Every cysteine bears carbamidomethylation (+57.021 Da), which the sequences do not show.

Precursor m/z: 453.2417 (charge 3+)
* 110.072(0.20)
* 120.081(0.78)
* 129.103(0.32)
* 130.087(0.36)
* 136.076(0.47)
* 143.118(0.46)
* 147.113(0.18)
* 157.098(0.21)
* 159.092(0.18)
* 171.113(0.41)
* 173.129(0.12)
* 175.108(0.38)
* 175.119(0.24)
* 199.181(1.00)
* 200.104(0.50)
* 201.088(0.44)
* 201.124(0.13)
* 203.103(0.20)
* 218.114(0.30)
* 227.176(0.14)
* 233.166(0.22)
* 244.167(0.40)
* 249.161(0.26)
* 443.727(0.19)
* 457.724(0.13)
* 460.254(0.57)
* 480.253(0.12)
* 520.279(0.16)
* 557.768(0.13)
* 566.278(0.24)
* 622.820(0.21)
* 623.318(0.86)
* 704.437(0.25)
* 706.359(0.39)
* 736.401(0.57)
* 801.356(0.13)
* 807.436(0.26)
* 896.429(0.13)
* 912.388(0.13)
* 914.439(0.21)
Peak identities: y2 +QA = 218.114; y8^2 = 480.253; y10^2 +GD = 566.278; y11^2 +I = 622.820; b2 +II = 227.176; y2-18 = 200.104; y2-17 = 201.088; y4-18 = 460.254; y10-17^2 = 557.768; a2 = 199.181; imm H = 110.072; imm F = 120.081
Rank 1: IIGDHTDKFIQA
ID confidence: 0.90
Other contenders: none
PTMs: none
Intensity explained: 37%
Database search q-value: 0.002
Observed mass: 1356.703 Da
Peptide ends: one end was not made by the enzyme

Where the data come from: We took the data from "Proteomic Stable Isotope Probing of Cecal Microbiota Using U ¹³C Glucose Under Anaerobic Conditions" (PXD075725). Recorded for this sample: organism: mouse cecal microbiota; treatment: 100% U-13C glucose labelling; medium: deoxygenated M9 medium with 0.3 g/L sodium thioglycolate; setting: anaerobic incubation. The protease used was trypsin. For these measurements the instrument was Orbitrap Fusion Lumos and fragmentation was done by HCD.